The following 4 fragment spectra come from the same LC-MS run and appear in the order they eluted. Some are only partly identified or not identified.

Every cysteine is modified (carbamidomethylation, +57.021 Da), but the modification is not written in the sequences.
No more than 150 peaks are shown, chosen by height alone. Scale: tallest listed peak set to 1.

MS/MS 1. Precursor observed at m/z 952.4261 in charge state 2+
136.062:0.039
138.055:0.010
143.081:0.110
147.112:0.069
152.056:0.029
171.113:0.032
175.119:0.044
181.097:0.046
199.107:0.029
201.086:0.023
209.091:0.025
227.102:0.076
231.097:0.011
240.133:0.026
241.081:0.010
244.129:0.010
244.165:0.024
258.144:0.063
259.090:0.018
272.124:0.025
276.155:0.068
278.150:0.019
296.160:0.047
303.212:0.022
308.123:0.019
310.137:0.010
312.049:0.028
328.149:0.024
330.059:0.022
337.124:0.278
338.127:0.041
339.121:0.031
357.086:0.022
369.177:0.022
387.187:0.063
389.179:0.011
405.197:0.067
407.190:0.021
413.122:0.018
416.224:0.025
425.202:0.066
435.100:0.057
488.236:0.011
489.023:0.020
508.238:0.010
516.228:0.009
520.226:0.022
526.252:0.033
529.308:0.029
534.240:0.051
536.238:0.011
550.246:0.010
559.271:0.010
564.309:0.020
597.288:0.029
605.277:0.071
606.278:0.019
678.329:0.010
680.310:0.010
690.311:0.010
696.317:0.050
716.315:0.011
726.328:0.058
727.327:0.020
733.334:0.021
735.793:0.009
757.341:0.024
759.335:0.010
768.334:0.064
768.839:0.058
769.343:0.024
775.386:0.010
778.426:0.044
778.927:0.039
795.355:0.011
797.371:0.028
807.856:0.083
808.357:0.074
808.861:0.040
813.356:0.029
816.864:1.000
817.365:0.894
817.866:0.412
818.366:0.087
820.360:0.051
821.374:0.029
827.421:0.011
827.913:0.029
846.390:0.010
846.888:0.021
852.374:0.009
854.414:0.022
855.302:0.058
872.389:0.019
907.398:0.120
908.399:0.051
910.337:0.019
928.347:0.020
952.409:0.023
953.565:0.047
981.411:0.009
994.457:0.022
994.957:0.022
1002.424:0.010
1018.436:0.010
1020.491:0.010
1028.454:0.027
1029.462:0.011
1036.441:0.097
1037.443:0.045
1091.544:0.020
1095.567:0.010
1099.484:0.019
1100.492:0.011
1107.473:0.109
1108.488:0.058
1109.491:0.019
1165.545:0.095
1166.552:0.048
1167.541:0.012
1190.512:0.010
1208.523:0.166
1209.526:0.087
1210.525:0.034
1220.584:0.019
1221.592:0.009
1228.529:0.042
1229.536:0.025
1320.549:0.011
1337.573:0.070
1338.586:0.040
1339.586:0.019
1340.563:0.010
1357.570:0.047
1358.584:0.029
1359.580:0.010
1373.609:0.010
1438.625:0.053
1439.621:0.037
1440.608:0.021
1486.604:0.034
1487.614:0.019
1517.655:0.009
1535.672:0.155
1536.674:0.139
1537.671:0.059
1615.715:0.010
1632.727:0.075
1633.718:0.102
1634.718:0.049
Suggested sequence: AAQ[+0.9840]PPTETAESSQAEEEK [99%]
Precursor mass error: +2.4 ppm
Share of listed intensity explained: 72%
Organism: Rattus norvegicus
Measured neutral mass: 1902.838 Da
Identified fragments: 143.081 (b2); 147.112 (y1); 171.113 (internal PT-CO); 181.097 (internal PT-H2O); 199.107 (internal PT); 201.086 (internal AQ[+0.9840]); 227.102 (internal Q[+0.9840]P); 231.097 (internal TE); 241.081 (internal EE-H2O); 244.129 (a3); 258.144 (y2-H2O); 259.090 (internal EE); 272.124 (b3); 276.155 (y2); 278.150 (internal PPT-H2O); 296.160 (internal PPT); 310.137 (internal PTE-H2O); 328.149 (internal PTE); 369.177 (b4); 387.187 (y3-H2O); 405.197 (y3); 425.202 (internal Q[+0.9840]PPT); 516.228 (y4-H2O); 526.252 (internal PPTET); 534.240 (y4); 550.246 (b6-NH3); 597.288 (internal PPTETA); 605.277 (y5); 606.278 (y5 isotope); 696.317 (b7); 716.315 (y6-NH3); 733.334 (y6); 759.335 (y14-H2O 2+); 768.334 (y14 2+); 768.839 (y14 2+ isotope); 769.343 (y14 2+ 2nd isotope); 797.371 (b8); 807.856 (y15-H2O 2+); 808.357 (y15-H2O 2+ isotope); 808.861 (y15-H2O 2+ 2nd isotope); 816.864 (y15 2+); 817.365 (y15 2+ isotope); 817.866 (y15 2+ 2nd isotope); 818.366 (y15 2+ 3rd isotope); 820.360 (y7); 872.389 (y16-H2O 2+); 907.398 (y8); 908.399 (y8 isotope); 1018.436 (y9-H2O); 1036.441 (y9); 1037.443 (y9 isotope); 1107.473 (y10); 1190.512 (y11-H2O); 1208.523 (y11); 1209.526 (y11 isotope); 1210.525 (y11 2nd isotope); 1320.549 (y12-NH3); 1337.573 (y12); 1338.586 (y12 isotope); 1339.586 (y12 2nd isotope); 1438.625 (y13); 1439.621 (y13 isotope); 1517.655 (y14-H2O); 1535.672 (y14); 1536.674 (y14 isotope); 1537.671 (y14 2nd isotope); 1632.727 (y15); 1633.718 (y15 isotope); 1634.718 (y15 2nd isotope)

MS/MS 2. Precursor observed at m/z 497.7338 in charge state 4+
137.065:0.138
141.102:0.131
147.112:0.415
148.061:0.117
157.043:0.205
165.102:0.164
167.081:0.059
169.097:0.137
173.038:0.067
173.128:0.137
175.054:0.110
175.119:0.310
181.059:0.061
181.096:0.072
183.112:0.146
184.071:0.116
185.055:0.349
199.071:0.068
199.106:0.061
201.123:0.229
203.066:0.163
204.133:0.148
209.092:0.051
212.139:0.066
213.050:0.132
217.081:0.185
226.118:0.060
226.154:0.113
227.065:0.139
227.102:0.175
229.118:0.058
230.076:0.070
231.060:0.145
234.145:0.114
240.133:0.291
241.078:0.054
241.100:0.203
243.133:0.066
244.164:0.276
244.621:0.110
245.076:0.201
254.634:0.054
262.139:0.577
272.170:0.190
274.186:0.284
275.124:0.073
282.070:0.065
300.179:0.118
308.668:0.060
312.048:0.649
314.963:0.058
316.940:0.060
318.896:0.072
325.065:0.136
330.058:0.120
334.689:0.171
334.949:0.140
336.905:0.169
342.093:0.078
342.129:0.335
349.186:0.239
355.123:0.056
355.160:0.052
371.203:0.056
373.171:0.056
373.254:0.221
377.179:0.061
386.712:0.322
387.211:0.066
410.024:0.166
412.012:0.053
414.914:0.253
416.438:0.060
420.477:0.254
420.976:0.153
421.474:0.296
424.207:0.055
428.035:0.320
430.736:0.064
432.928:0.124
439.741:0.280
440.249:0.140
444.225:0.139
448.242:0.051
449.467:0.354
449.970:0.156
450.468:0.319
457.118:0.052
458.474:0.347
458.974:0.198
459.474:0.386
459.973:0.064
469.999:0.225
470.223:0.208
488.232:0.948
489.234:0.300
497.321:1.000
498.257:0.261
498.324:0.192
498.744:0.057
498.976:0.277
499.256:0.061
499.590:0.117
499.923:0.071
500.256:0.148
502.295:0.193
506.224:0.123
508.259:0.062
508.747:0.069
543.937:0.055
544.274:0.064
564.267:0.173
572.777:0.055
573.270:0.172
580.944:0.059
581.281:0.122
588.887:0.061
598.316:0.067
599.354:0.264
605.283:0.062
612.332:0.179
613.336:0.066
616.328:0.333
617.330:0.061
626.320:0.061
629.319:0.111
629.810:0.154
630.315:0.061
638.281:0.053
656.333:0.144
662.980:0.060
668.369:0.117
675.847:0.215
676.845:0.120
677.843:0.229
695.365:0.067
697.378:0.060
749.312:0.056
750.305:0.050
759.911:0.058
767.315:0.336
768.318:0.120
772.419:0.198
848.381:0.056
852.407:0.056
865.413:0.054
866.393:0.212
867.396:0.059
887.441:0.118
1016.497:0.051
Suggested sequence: NDEDQKIEQ[+0.9840]DGVKPEDK [60%] / NDEDQKIEQDGVKPEDK isolated at M+1 [25%] / N[+0.9840]DEDQKIEQDGVKPEDK [5%] / NDEDQ[+0.9840]KIEQDGVKPEDK [5%]
Organism: Rattus norvegicus
Measured neutral mass: 1986.906 Da
Identified fragments (first sequence): 147.112 (y1); 213.050 (b2-NH3); 230.076 (b2); 244.621 (y4 2+); 262.139 (y2); 308.668 (y5 2+); 342.093 (b3-NH3); 342.129 (internal PED); 373.171 (y3-H2O); 386.712 (y7 2+); 387.211 (y7 2+ isotope); 444.225 (y8 2+); 457.118 (b4-NH3); 470.223 (y4-H2O); 488.232 (y4); 489.234 (y4 isotope); 508.747 (y9 2+); 543.937 (y14 3+); 544.274 (y14 3+ isotope); 564.267 (y10-H2O 2+); 573.270 (y10 2+); 598.316 (y5-H2O); 616.328 (y5); 617.330 (y5 isotope); 629.810 (y11 2+); 630.315 (y11 2+ isotope); 772.419 (y7); 887.441 (y8)

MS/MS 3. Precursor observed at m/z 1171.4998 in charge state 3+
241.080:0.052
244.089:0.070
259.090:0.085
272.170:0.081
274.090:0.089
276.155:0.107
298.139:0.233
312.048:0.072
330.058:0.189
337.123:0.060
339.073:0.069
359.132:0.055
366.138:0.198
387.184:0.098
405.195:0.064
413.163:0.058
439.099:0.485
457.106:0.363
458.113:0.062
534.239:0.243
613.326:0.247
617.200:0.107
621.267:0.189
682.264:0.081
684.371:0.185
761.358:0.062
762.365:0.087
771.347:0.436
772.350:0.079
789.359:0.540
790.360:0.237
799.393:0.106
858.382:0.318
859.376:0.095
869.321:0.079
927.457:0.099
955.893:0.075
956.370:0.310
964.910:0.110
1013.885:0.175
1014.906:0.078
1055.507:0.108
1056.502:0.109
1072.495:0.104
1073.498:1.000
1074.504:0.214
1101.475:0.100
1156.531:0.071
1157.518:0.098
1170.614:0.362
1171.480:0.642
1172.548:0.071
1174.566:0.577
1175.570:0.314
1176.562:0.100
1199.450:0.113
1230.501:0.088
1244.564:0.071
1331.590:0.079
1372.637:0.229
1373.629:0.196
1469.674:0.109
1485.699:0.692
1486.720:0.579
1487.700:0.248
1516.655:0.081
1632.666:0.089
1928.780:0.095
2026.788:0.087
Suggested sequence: GKQAEVADQQTTDLPAENGETEN[+0.9840]QS[+79.9663]PASEEEK isolated at M+1 [65%] / GKQAEVADQQTTDLPAENGETENQ[+0.9840]S[+79.9663]PASEEEK isolated at M+1 [15%] / GKQAEVADQQTTDLPAEN[+0.9840]GETENQS[+79.9663]PASEEEK isolated at M+1 [10%]
Organism: Rattus norvegicus
Measured neutral mass: 3511.478 Da (M+1 peak)
Identified fragments (first sequence): 241.080 (internal EE-H2O); 259.090 (internal EE); 276.155 (y2); 298.139 (internal PAE); 387.184 (y3-H2O); 405.195 (y3); 534.239 (y4); 613.326 (b6); 621.267 (y5); 684.371 (b7); 771.347 (y7-H2O); 772.350 (y7-H2O isotope); 789.359 (y7); 790.360 (y7 isotope); 799.393 (b8); 858.382 (y8-H3PO4); 927.457 (b9); 956.370 (y8); 964.910 (y18-H3PO4 2+); 1013.885 (y18 2+); 1055.507 (b10); 1056.502 (b10 isotope); 1101.475 (y10-H3PO4); 1199.450 (y10); 1230.501 (y11-H3PO4); 1372.637 (b13); 1373.629 (b13 isotope); 1485.699 (b14); 1928.780 (y18-H3PO4); 2026.788 (y18)

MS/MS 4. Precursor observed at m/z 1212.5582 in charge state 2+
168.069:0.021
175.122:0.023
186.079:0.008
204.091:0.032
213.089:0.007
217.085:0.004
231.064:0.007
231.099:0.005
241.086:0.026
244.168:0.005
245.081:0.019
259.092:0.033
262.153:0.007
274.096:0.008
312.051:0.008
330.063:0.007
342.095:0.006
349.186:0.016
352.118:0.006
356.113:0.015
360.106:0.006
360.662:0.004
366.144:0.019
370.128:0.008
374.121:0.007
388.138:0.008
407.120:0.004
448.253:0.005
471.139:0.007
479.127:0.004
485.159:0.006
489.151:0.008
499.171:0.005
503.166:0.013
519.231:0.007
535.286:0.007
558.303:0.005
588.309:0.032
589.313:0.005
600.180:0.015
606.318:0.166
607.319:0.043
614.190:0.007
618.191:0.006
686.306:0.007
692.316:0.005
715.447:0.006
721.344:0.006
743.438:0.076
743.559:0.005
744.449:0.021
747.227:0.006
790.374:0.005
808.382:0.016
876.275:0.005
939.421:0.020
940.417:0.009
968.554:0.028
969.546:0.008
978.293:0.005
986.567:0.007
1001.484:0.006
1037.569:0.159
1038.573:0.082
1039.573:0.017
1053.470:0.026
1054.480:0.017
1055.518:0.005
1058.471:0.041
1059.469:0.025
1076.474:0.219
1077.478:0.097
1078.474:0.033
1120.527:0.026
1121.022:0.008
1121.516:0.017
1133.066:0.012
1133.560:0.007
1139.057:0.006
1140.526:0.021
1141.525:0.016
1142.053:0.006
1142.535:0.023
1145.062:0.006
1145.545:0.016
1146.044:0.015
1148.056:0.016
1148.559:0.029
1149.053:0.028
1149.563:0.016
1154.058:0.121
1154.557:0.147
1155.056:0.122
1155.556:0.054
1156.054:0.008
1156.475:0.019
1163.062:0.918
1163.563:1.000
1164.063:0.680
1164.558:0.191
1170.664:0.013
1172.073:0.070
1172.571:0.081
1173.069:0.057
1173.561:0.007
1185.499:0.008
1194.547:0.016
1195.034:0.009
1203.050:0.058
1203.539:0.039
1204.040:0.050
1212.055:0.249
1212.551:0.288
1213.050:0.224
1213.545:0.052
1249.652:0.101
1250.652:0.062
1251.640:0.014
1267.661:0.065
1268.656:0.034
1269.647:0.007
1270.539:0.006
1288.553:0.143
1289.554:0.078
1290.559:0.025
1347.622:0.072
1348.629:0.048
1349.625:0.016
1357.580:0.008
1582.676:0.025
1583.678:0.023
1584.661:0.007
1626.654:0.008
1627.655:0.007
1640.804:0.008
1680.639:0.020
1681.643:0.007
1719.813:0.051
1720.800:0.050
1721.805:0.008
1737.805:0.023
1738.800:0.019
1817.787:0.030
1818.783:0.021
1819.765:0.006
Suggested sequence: ILVSSSRPQS[+79.9663]PDHMSDASVSSR isolated at M+1 [90%]
Share of listed intensity explained: 75%
Organism: Rattus norvegicus
Measured neutral mass: 2423.102 Da (M+1 peak)
Identified fragments: 175.122 (y1); 262.153 (y2); 349.186 (y3); 448.253 (y4); 535.286 (y5); 588.309 (y6-H2O); 589.313 (y6-H2O isotope); 606.318 (y6); 607.319 (y6 isotope); 715.447 (a7); 721.344 (y7); 743.438 (b7); 790.374 (y8-H2O); 808.382 (y8); 939.421 (y9); 940.417 (y9 isotope); 968.554 (b9); 1037.569 (b10-H3PO4); 1038.573 (b10-H3PO4 isotope); 1039.573 (b10-H3PO4 2nd isotope); 1058.471 (y10-H2O); 1059.469 (y10-H2O isotope); 1076.474 (y10); 1077.478 (y10 isotope); 1078.474 (y10 2nd isotope); 1163.062 (parent-H3PO4 2+); 1163.563 (parent-H3PO4 2+ isotope); 1164.063 (parent-H3PO4 2+ 2nd isotope); 1164.558 (parent-H3PO4 2+ 3rd isotope); 1203.050 (parent-H2O 2+); 1212.055 (parent 2+); 1212.551 (parent 2+ isotope); 1213.050 (parent 2+ 2nd isotope); 1213.545 (parent 2+ 3rd isotope); 1249.652 (b12-H3PO4); 1250.652 (b12-H3PO4 isotope); 1270.539 (y12-H2O); 1288.553 (y12); 1289.554 (y12 isotope); 1290.559 (y12 2nd isotope); 1347.622 (b12); 1348.629 (b12 isotope); 1349.625 (b12 2nd isotope); 1357.580 (y13-H3PO4); 1582.676 (y15-H3PO4); 1583.678 (y15-H3PO4 isotope); 1680.639 (y15); 1681.643 (y15 isotope); 1719.813 (b16-H3PO4); 1817.787 (b16); 1818.783 (b16 isotope); 1819.765 (y16-NH3)

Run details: The study's record names Macaca mulatta and Rattus norvegicus. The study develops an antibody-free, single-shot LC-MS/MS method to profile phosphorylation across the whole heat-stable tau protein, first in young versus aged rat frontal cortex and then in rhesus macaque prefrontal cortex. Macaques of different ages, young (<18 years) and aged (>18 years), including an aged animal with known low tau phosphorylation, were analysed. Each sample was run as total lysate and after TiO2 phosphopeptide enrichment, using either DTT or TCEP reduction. The enzyme used for digestion was trypsin. The instrument in this experiment was Q Exactive.